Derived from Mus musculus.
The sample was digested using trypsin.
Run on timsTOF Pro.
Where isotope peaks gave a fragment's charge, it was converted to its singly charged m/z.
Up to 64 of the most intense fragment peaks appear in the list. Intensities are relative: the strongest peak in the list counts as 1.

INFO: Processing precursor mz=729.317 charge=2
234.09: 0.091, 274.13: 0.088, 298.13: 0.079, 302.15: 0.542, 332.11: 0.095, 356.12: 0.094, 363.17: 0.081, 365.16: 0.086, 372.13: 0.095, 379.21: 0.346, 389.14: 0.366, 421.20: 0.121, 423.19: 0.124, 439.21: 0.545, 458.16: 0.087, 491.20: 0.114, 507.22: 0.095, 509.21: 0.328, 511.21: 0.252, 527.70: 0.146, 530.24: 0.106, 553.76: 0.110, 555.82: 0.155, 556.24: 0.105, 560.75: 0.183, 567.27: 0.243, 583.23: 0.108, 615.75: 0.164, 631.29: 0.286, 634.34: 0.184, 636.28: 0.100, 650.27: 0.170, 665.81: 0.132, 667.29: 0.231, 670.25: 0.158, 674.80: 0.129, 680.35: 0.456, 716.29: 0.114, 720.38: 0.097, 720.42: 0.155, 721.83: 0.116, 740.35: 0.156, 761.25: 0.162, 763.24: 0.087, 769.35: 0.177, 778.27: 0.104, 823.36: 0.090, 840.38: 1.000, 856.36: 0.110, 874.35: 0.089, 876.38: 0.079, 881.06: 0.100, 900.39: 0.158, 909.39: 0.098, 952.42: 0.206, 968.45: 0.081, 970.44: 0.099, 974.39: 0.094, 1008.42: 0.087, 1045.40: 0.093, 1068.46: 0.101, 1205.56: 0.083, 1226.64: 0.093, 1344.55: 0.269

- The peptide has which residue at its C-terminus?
  Tryptophan (W)

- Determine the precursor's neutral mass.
  The calculation (m/z − 1.00728) × 2 returns 1456.619 Da.

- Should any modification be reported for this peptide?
  Yes (carbamidomethylation on C3 and carbamidomethylation on C6).

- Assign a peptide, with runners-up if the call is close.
  LDC[+57.0215]TQC[+57.0215]LQHPW
Estimated confidence: confident, 99%
Other contenders: n/a

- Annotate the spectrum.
  y_2 302.15
internal LQH 379.21
b_3 389.14
y_3-H2O 421.20
y_3 439.21
y_4 567.27
y_5 680.35
b_6-NH3 761.25
b_6 778.27
y_6-NH3 823.36
y_6 840.38
b_7-NH3 874.35
y_7 968.45
y_10 1344.55

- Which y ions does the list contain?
  y2, y3, y4, y5, y6, y7 and y10.